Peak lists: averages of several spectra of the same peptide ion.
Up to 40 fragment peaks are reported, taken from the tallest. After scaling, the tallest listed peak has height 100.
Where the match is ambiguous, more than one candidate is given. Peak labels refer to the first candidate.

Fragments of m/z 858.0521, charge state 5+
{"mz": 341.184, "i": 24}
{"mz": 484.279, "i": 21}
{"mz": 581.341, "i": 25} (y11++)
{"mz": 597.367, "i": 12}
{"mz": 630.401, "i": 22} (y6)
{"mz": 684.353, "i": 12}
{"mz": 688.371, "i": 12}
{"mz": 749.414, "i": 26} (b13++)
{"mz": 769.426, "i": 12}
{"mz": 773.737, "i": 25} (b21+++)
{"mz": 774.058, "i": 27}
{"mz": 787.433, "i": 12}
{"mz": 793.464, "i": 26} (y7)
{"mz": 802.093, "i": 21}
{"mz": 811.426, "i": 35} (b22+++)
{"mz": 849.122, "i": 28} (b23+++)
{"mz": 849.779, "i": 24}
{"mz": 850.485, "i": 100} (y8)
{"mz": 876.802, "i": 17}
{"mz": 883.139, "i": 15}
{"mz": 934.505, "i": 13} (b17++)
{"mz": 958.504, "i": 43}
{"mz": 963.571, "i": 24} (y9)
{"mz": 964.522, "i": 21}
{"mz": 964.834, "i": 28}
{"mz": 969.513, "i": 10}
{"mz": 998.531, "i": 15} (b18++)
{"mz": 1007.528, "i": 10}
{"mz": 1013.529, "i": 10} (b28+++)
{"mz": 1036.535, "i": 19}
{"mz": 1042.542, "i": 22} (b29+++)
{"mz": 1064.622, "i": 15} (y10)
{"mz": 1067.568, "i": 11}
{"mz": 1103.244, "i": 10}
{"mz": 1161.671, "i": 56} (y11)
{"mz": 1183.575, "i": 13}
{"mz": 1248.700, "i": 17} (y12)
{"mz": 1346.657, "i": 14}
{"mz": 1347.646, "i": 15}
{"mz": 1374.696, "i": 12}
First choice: GVLRNELPVRFTDAQGNQHEGIITSGTFSPTLGYSIALAR [0.90]
Formula: C189H301N55O59 | Monoisotopic mass: 4285.2244 Da | Share of listed intensity explained: 53% | Bonds covered: 13 of 39 | Protein: Aminomethyltransferase (gcvT, P27248) | Location: 290-329 | Taxon: Escherichia coli

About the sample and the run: The sample was sourced from Escherichia coli. The technique used to fragment the peptides was HCD.